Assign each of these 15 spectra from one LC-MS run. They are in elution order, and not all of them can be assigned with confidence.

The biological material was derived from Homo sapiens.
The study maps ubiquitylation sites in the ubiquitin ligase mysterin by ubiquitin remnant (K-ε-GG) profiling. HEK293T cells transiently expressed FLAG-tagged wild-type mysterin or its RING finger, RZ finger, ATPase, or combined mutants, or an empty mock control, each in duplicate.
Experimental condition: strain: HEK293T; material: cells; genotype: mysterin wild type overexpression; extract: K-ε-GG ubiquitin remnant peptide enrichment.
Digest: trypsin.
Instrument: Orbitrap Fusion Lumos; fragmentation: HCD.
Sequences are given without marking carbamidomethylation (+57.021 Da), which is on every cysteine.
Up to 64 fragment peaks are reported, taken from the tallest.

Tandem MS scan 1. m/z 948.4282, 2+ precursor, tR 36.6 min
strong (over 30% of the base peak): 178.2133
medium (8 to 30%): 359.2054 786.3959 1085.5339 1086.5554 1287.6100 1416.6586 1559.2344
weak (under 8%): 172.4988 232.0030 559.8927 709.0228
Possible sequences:
#1 SQTYESDGK(+114.04)NQANPSR (90%)
Mass error: +0.7 ppm
Share of listed intensity explained: 29%
Protein match: Disintegrin and metalloproteinase domain-containing protein 9 (ADAM9, Q13443)
Organism: Homo sapiens
Residues the ladder does not order: S1-Y4, S6-D7, G8-K9, N10-N13, P14-R16
Identified fragments: 359.2054 y3, 786.3959 y7, 1085.5339 y9, 1287.6100 y11, 1416.6586 y12

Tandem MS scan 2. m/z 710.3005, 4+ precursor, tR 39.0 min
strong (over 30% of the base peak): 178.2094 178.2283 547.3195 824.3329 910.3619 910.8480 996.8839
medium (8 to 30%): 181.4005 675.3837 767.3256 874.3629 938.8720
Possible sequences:
#1 SALEDKERDEDDEDGDGDGDGATGK(+114.04)K (45%)
#2 SALEDKERDEDDEDGDGDGDGATGKK(+114.04) (15%)
#3 none of these (40%)
Localization is not certain.
Identified fragments (best match): 547.3195 y4, 675.3837 y6, 824.3329 b14++, 910.3619 b16++, 938.8720 b17++

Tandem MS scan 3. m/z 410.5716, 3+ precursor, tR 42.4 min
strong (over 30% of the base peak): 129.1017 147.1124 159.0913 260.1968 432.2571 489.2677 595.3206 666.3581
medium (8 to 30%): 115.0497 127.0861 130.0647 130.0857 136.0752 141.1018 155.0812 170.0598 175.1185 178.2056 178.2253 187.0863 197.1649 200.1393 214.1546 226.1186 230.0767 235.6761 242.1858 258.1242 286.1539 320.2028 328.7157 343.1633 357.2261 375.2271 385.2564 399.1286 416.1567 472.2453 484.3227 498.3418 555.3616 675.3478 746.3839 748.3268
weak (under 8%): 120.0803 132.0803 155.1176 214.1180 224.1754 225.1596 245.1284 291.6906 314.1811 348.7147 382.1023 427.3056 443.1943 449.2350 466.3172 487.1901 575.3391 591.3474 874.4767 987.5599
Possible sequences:
#1 KLK(+114.04)AWNDIK (55%)
#2 K(+114.04)LKAWNDIK (40%)
Localization is not certain.
Protein match: Large ribosomal subunit protein uL4 (RPL4, P36578)
Organism: Homo sapiens
Identified fragments (best match): 147.1124 y1, 260.1968 y2, 375.2271 y3, 489.2677 y4, 675.3478 y5, 746.3839 y6, 242.1858 b2, 484.3227 b3, 555.3616 b4, 129.1017 y1-H2O, 130.0857 y1-NH3, 472.2453 y4-NH3, 224.1754 b2-H2O, 225.1596 b2-NH3, 466.3172 b3-H2O, 343.1633 int. NDI, 416.1567 int. WND, 487.1901 int. AWND, 159.0913 Imm-W

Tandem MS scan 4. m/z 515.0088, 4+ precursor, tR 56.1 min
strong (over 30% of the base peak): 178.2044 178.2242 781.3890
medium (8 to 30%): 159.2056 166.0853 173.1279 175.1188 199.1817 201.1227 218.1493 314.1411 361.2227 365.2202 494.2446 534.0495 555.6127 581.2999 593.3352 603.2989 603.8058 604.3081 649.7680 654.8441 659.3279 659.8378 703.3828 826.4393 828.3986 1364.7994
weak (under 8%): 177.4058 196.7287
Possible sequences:
#1 LSPK(+114.04)HPESNTAGMDIFAK (90%)
Mass error: +0.6 ppm
Share of listed intensity explained: 26%
Protein match: Chloride intracellular channel protein 4 (CLIC4, Q9Y696)
Organism: Homo sapiens
Residues the ladder does not order: L1-S2, P3-T10, G12-M13, D14-I15, A17-K18
Identified fragments: 218.1493 y2, 365.2202 y3, 593.3352 y5, 781.3890 y7, 201.1227 b2, 603.2989 b10++, 173.1279 a2, 603.8058 b10++ M+1

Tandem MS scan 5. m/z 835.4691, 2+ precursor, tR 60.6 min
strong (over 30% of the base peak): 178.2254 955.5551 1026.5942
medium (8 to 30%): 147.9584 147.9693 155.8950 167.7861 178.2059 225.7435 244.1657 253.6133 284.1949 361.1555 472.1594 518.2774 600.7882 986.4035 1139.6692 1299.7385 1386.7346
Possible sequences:
#1 AVLSCIAPSAK(+114.04)TLPK (90%)
Mass error: +0.2 ppm
Share of listed intensity explained: 53%
Protein match: Condensin complex subunit 3 (NCAPG, Q9BPX3)
Organism: Homo sapiens
Residues the ladder does not order: A1-L3, S4-C5, P8-L13, P14-K15
Identified fragments: 244.1657 y2, 955.5551 y8, 1026.5942 y9, 1139.6692 y10, 1386.7346 y12, 284.1949 b3, 361.1555 int. LSC

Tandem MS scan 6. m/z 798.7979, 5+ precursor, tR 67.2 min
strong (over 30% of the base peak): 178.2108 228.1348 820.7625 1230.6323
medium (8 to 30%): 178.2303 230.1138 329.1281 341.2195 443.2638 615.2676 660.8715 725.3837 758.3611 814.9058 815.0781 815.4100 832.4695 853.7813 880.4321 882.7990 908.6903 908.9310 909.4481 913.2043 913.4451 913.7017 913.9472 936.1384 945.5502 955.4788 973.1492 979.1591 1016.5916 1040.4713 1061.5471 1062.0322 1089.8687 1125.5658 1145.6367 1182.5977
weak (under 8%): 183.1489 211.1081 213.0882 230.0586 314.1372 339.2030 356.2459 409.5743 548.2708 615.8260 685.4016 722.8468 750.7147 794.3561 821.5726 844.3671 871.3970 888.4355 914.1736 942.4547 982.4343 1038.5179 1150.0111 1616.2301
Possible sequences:
#1 LNIPDTATETQCSVPIQCTDKTDKQEALFK(+114.04)PQAK (90%)
Mass error: +0.5 ppm
Share of listed intensity explained: 55%
Protein match: TRAF family member-associated NF-kappa-B activator (TANK, Q92844)
Organism: Homo sapiens
Residues the ladder does not order: L1-N2, P4-A7, T8-E9, T10-Q11, P15-I16, C18-Q25, P31-K34
Identified fragments: 443.2638 y4, 685.4016 y5, 832.4695 y6, 945.5502 y7, 1016.5916 y8, 1145.6367 y9, 1061.5471 y17++, 1125.5658 y18++, 750.7147 y18+++, 1230.6323 y20++, 820.7625 y20+++, 853.7813 y21+++, 882.7990 y22+++, 936.1384 y23+++, 228.1348 b2, 341.2195 b3, 725.3837 b7, 955.4788 b9, 211.1081 b2-NH3, 1038.5179 b10-H2O, 213.0882 int. PD, 230.1138 int. TQ, 314.1372 int. PDT, 339.2030 int. PIQ, 615.2676 int. PDTATE

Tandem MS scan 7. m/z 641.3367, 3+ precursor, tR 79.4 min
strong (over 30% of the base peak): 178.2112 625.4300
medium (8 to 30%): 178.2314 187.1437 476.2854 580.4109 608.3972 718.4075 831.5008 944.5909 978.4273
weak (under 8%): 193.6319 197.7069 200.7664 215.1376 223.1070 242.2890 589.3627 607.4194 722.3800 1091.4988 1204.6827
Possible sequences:
#1 TLDQMEPYLIELSK(+114.04)K (98%)
Mass error: +0.8 ppm
Share of listed intensity explained: 27%
Protein match: Diphthine--ammonia ligase (DPH6, Q7L8W6)
Organism: Homo sapiens
Residues the ladder does not order: T1-L2, D3-E6, P7-Y8, S13-K15
Identified fragments: 476.2854 y3, 589.3627 y4, 718.4075 y5, 831.5008 y6, 944.5909 y7, 1204.6827 y9, 215.1376 b2, 978.4273 b8, 1091.4988 b9, 187.1437 a2

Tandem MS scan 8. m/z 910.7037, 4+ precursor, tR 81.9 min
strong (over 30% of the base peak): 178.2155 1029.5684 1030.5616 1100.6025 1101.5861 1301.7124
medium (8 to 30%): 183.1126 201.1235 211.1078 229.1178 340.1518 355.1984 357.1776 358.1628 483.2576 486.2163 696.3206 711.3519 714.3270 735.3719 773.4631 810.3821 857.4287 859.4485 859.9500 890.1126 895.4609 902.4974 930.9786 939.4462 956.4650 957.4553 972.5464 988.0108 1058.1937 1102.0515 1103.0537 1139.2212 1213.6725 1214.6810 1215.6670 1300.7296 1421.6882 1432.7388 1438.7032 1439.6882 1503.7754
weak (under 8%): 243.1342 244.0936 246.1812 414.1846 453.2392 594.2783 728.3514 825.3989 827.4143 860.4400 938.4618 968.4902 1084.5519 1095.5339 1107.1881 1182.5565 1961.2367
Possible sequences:
#1 EVELNELEPEKQPMNAASGAAMSLAGAEK(+114.04)NGLVK (90%)
Mass error: -1.7 ppm
Share of listed intensity explained: 46%
Protein match: Amino acid transporter heavy chain SLC3A2 (SLC3A2, P08195)
Organism: Homo sapiens
Residues the ladder does not order: E1-V2, L4-E6, P9-E10, K11-Q12, P13-A17, S18-M22, A27-L32, V33-K34
Identified fragments: 246.1812 y2, 972.5464 y8, 1029.5684 y9, 1100.6025 y10, 1213.6725 y11, 1300.7296 y12, 859.4485 y17++, 895.4609 y26+++, 938.4618 y27+++, 229.1178 b2, 358.1628 b3, 714.3270 b6, 827.4143 b7, 956.4650 b8, 1182.5565 b10, 1438.7032 b12, 211.1078 b2-H2O, 340.1518 b3-H2O, 453.2392 b4-H2O, 696.3206 b6-H2O, 810.3821 b7-NH3, 939.4462 b8-NH3, 1421.6882 b12-NH3, 711.3519 b12-NH3++, 825.3989 b14-NH3++, 201.1235 a2, 355.1984 int. PEK, 357.1776 int. ELN, 483.2576 int. PEKQ, 486.2163 int. ELNE, 859.9500 y17++ M+1, 1214.6810 y11 M+1

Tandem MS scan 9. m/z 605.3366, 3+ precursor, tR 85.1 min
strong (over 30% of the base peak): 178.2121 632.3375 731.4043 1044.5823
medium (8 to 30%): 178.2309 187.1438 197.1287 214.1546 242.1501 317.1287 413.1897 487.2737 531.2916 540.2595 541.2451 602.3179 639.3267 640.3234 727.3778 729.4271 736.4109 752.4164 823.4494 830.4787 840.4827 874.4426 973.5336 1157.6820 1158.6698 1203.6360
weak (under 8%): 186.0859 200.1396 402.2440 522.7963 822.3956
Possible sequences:
#1 QLMGQVLAK(+114.04)VTENLR (99%)
Mass error: -0.0 ppm
Share of listed intensity explained: 58%
Protein match: Myb-binding protein 1A (MYBBP1A, Q9BQG0)
Organism: Homo sapiens
Residues the ladder does not order: Q1-L2, M3-V6, N13-R15
Identified fragments: 402.2440 y3, 531.2916 y4, 632.3375 y5, 731.4043 y6, 973.5336 y7, 487.2737 y7++, 1044.5823 y8, 522.7963 y8++, 1157.6820 y9, 242.1501 b2, 413.1897 b4-NH3, 540.2595 b5-H2O, 541.2451 b5-NH3, 639.3267 b6-H2O, 640.3234 b6-NH3, 752.4164 b7-H2O, 823.4494 b8-H2O, 214.1546 a2, 186.0859 int. GQ, 317.1287 int. MGQ

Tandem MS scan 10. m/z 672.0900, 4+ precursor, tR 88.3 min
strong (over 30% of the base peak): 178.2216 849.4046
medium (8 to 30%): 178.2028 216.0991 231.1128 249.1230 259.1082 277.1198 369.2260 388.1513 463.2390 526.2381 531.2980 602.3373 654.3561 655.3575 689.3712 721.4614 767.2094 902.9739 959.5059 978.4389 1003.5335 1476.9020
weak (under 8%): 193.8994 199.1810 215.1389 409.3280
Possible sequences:
#1 EFEFSQLPLKVEFLECSAK(+114.04)GGR (90%)
Mass error: +1.5 ppm
Share of listed intensity explained: 42%
Protein match: Signal recognition particle receptor subunit beta (SRPRB, Q9Y5M8)
Organism: Homo sapiens
Residues the ladder does not order: E1-F2, E3-Q6, L9-E15, K19-R22
Identified fragments: 531.2980 y4, 602.3373 y5, 689.3712 y6, 849.4046 y7, 902.9739 y15++, 959.5059 y16++, 277.1198 b2, 978.4389 b8, 259.1082 b2-H2O, 388.1513 b3-H2O, 249.1230 a2, 216.0991 int. SQ

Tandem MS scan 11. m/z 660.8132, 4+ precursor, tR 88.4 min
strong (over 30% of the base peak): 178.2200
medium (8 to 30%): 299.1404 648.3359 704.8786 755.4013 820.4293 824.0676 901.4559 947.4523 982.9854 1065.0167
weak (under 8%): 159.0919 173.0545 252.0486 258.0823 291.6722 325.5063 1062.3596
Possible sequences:
#1 GDGPWYYYETIDK(+114.04)ELIDHSPK (70%)
#2 GDGPWYYYETIDKELIDHSPK(+114.04) (15%)
Localization is not certain.
Protein match: NADH dehydrogenase [ubiquinone] 1 beta subcomplex subunit 5, mitochondrial (NDUFB5, O43674)
Organism: Homo sapiens
Identified fragments (best match): 648.3359 y10++, 704.8786 y11++, 755.4013 y12++, 901.4559 y14++, 982.9854 y15++, 173.0545 b2, 159.0919 Imm-W

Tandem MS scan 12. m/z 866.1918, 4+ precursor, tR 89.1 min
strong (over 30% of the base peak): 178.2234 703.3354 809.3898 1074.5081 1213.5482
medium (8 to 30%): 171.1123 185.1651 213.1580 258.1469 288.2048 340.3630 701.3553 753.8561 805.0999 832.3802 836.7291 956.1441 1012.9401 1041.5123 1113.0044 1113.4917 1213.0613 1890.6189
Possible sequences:
#1 VLQQEAEIDSIHQLVVGATENIK(+114.04)EGNEDIR (60%)
#2 none of these (40%)
Identified fragments: 288.2048 y2, 703.3354 y6, 832.3802 y7, 1074.5081 y8, 213.1580 b2, 1041.5123 y18-NH3++, 185.1651 a2

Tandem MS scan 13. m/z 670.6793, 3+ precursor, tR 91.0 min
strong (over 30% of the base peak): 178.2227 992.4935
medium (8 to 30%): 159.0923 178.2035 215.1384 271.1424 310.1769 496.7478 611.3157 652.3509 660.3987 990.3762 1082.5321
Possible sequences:
#1 EISLWFK(+114.04)PEELVDYK (60%)
#2 none of these (40%)
Identified fragments: 310.1769 y2, 992.4935 y8, 496.7478 y8++, 611.3157 b5-H2O, 215.1384 a2, 159.0923 Imm-W

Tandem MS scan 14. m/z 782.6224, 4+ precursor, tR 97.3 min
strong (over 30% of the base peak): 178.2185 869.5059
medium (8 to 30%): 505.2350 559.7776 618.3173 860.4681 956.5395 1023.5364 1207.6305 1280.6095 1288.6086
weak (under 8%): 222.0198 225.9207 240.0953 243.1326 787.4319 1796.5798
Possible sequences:
#1 LEEENRDFLAALEDAMEQYK(+114.04)LQSDR (90%)
Mass error: +1.3 ppm
Share of listed intensity explained: 17%
Protein match: Kinesin-like protein KIF7 (KIF7, Q2M1P5)
Organism: Homo sapiens
Residues the ladder does not order: L1-E2, E3-A11, L12-M16, E17-K20, Q22-R25
Identified fragments: 505.2350 y4, 618.3173 y5, 1280.6095 y9, 243.1326 b2, 1288.6086 b11

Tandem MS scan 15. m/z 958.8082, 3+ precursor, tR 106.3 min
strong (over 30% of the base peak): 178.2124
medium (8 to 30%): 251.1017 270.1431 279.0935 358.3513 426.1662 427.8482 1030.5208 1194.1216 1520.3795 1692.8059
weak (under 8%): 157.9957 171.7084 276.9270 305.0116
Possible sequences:
#1 DYFFK(+114.04)PPINQFSLNFLDQELER (60%)
#2 none of these (40%)
Identified fragments: 1030.5208 y17++, 279.0935 b2, 426.1662 b3, 251.1017 a2